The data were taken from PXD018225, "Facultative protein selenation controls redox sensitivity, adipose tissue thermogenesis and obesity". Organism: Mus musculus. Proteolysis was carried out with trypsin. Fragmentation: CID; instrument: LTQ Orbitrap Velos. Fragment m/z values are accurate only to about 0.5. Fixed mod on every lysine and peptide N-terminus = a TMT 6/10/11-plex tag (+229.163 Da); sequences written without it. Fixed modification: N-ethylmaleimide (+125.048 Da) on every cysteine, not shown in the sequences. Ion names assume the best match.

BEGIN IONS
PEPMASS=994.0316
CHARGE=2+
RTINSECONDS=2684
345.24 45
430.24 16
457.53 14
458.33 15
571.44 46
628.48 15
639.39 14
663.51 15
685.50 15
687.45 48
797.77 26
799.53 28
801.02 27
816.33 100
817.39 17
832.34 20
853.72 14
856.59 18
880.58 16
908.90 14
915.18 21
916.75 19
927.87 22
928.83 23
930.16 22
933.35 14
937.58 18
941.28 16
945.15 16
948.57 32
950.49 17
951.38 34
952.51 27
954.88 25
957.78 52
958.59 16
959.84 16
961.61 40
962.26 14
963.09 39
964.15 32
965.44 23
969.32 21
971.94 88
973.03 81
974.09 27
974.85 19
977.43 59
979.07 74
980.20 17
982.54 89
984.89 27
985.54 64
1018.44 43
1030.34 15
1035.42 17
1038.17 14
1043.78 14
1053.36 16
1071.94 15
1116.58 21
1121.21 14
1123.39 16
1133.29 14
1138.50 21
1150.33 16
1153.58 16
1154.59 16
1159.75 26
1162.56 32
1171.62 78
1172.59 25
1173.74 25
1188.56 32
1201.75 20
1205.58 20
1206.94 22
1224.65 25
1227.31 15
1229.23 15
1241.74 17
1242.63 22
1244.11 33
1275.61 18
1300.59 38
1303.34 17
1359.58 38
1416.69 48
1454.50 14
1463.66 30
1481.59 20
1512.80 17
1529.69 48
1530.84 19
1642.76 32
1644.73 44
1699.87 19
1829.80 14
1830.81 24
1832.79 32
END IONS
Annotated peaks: 345.24 -> b1, 430.24 -> a2, 458.33 -> b2, 571.44 -> b3, 628.48 -> b4, 685.50 -> b5, 687.45 -> y5, 799.53 -> b6, 801.02 -> b13++, 816.33 -> y6, 817.39 -> y6 isotope, 984.89 -> parent-H2O++, 1018.44 -> y8, 1153.58 -> b10-H2O, 1154.59 -> b10-NH3, 1171.62 -> b10, 1172.59 -> b10 isotope, 1188.56 -> y10, 1300.59 -> b11, 1359.58 -> y12, 1416.69 -> y13, 1463.66 -> b12, 1529.69 -> y14, 1530.84 -> y14 isotope, 1642.76 -> y15, 1699.87 -> b14
Candidate: DILGGNGISDEYHVIR
Confidence: 0.99
PTMs: only the fixed ones | Elemental formula: C84[13C]4H140N23[15N]O28 | Calculated mass: 1986.0373 Da | Share of listed intensity explained: 32% | Bonds covered: 12 of 15 | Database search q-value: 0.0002 | Species: Mus musculus | Stretches of unproven order: G7-I8, S9-D10, I15-R16